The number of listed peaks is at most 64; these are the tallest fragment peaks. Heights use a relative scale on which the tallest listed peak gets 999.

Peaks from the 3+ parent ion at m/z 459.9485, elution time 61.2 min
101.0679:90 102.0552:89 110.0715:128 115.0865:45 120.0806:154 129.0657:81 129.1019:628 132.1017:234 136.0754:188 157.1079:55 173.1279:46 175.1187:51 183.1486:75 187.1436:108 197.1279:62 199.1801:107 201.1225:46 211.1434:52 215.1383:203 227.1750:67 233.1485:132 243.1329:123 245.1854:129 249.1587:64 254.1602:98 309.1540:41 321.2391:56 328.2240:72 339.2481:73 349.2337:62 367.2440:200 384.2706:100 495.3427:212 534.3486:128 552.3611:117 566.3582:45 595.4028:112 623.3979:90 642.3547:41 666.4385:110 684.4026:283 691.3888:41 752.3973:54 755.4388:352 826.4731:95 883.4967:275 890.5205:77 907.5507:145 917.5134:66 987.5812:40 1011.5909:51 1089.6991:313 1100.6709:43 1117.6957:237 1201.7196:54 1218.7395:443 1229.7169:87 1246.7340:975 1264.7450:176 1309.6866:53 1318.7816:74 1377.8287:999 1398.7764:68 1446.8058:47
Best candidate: RPIKGAAGRPLEL [almost certain, 99%]
Modifications: none | Theoretical neutral mass: 1376.8252 Da | Matched intensity: 64% | Bond coverage: 9 of 12 | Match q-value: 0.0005 | From protein: Lamina-associated polypeptide 2, isoforms beta/delta/epsilon/gamma (Tmpo, Q61029) | Protein's organism: Mus musculus | Neutral mass: 1376.824 Da | Order not fixed by the main ion series: R1-P2, G8-R9, P10-L11
Fragment annotation: E immonium 102.0552; internal-GA 129.0657; y(1)+ 132.1017; b(3)-H2O++ 175.1187; internal-PI-CO 183.1486; internal-PI 211.1434; y(2)-H2O+ 243.1329; b(2)+ 254.1602; a(3)+ 339.2481; b(3)-H2O+ 349.2337; b(3)+ 367.2440; b(4)+ 495.3427; b(5)-H2O+ 534.3486; b(5)+ 552.3611; a(6)+ 595.4028; b(6)+ 623.3979; y(6)+ 684.4026; y(7)+ 755.4388; y(8)+ 826.4731; y(9)+ 883.4967; b(9)+ 907.5507; b(10)-NH3+ 987.5812; y(10)+ 1011.5909; a(11)+ 1089.6991; b(11)-NH3+ 1100.6709; b(11)+ 1117.6957; a(12)+ 1218.7395; b(12)-NH3+ 1229.7169; b(12)+ 1246.7340; precursor+ 1377.8287

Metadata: The sample derives from Mus musculus. Digestion protocol: none (no protease). Which instrument? Q Exactive.